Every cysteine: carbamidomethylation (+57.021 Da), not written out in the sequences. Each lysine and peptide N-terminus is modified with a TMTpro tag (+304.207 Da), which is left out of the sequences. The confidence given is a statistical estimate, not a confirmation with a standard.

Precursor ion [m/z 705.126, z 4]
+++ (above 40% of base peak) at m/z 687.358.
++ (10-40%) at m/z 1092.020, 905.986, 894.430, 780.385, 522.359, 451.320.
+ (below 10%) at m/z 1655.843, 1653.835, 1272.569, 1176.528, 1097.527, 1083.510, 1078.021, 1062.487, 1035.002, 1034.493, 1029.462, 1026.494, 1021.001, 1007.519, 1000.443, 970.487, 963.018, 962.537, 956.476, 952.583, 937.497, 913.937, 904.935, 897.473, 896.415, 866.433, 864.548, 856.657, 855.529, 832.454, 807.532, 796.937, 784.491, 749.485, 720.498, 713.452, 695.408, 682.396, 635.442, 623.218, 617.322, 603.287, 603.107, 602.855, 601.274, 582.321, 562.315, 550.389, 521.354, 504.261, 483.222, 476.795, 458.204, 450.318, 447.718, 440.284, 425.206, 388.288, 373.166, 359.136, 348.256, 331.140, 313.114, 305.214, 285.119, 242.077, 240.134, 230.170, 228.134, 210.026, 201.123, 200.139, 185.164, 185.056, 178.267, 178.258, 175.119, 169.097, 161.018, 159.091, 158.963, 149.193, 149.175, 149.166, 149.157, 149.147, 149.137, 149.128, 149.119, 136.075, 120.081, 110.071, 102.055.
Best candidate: SN[Ammonia-loss]GAYNIFANDRESIENLAK, probability 0.70
Identified fragments:
mz,ion
102.055,imm. E
120.081,imm. F
136.075,imm. Y
305.214,intact tag
451.320,y1
522.359,y2
617.322,b4
635.442,y3
682.396,y9²⁺
749.485,y4
780.385,b5
796.937,y11²⁺
832.454,y12²⁺
866.433,a6
894.430,b6
897.473,y13-NH3²⁺
904.935,b14-H2O²⁺
905.986,y13²⁺
913.937,b14²⁺
962.537,y14²⁺
970.487,b15²⁺
1007.519,b7
1026.494,b16-NH3²⁺
1035.002,b16²⁺
1083.510,b17-NH3²⁺
1092.020,b17²⁺

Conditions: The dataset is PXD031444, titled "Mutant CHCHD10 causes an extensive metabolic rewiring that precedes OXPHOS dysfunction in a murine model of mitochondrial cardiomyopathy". Sampled organism(s): Mus musculus. Conditions of this sample: material: heart. Proteins were subjected to digestion with trypsin. Measured on Orbitrap Fusion Lumos (HCD).